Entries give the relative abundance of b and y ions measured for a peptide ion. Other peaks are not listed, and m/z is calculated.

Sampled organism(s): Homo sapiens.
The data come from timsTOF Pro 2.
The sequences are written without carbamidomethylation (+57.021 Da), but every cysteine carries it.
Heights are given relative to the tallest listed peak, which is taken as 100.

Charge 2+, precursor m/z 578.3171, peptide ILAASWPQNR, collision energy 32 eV
700.35:100%(y5) 298.21:81%(b3) 929.46:79%(y8) 1042.54:56%(y9) 787.38:46%(y6)
858.42:45%(y7) 514.27:33%(y4)

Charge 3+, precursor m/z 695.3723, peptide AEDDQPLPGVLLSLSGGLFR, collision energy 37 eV
836.46:100%(y8) 656.25:94%(b6) 559.20:86%(b5) 549.31:85%(y5) 749.43:83%(y7)
714.93:69%(y14²⁺) 1022.48:68%(b10) 769.34:66%(b7) 658.39:61%(y13²⁺) 636.35:54%(y6)
1062.63:54%(y10) 1135.56:54%(b11) 923.41:49%(b9) 949.55:43%(y9) 1218.72:32%(y12)

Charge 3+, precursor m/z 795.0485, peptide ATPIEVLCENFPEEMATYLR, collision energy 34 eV
750.35:100%(y12²⁺) 628.80:95%(y10²⁺) 883.43:62%(y7) 555.27:59%(y9²⁺) 623.35:49%(y5)
1127.54:42%(b10) 270.14:41%(b3) 886.90:38%(y14²⁺) 884.45:33%(b8) 830.36:31%(y13²⁺)
1109.53:25%(y9) 451.27:18%(y3)

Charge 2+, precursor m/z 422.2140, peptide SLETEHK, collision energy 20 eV
514.26:100%(y4) 643.30:92%(y5) 330.17:71%(b3) 413.21:71%(y3) 756.39:53%(y6)

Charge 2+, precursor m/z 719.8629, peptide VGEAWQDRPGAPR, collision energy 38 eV
942.44:100%(b8) 497.28:81%(y5) 543.26:80%(b5) 653.38:78%(y6) 1082.55:69%(y9)
272.17:58%(y2)

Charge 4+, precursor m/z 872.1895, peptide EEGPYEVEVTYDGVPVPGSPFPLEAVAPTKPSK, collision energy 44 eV
861.97:100%(y17²⁺) 657.39:83%(y6) 933.38:75%(b8) 329.20:67%(y6²⁺) 898.54:67%(y9)
804.34:64%(b7) 331.20:60%(y3) 911.51:60%(y18²⁺) 560.34:55%(y5) 619.36:45%(y12²⁺)
692.90:44%(y13²⁺) 741.42:42%(y14²⁺) 576.23:41%(b5) 705.27:39%(b6) 960.04:39%(y19²⁺)
1237.72:39%(y12) 728.43:36%(y7) 459.29:35%(y4) 1032.45:33%(b9) 1027.58:31%(y10)
414.25:29%(y8²⁺) 827.50:27%(y8) 1140.66:25%(y11) 1468.61:24%(b13) 813.45:12%(y16²⁺)
1133.50:10%(b10)

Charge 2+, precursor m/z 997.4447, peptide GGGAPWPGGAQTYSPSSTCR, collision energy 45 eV
623.29:100%(b7) 707.31:77%(y6) 1037.48:76%(b12) 1200.54:58%(b13) 340.16:54%(b5)
1471.66:54%(b16) 526.24:41%(b6) 1058.46:41%(y9) 1468.65:30%(y14) 936.43:8%(b11)

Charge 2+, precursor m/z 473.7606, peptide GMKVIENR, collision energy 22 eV
416.23:100%(b4) 529.32:98%(b5) 630.36:96%(y5) 531.29:78%(y4) 658.36:66%(b6)
758.45:58%(y6)

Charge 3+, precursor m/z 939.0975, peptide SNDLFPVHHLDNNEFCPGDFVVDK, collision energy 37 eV
816.87:100%(b14²⁺) 876.45:89%(y8) 1036.48:85%(y9) 430.19:77%(b4) 752.35:77%(b13²⁺)
518.74:73%(y9²⁺) 970.42:70%(b16²⁺) 953.43:69%(y16²⁺) 695.33:65%(b12²⁺) 317.11:54%(b3)
638.31:54%(b11²⁺) 607.34:50%(y5) 1120.02:49%(y19²⁺) 361.21:47%(y3) 1193.55:47%(y20²⁺)
580.80:46%(b10²⁺) 577.26:44%(b5) 910.44:42%(b8) 1021.95:40%(y17²⁺) 1250.09:39%(y21²⁺)
890.41:38%(b15²⁺) 1307.61:37%(y22²⁺) 1277.58:31%(b22²⁺) 1160.58:25%(b10) 1275.61:23%(b11)
779.39:22%(y7) 1183.55:5%(y10) 773.38:5%(b7)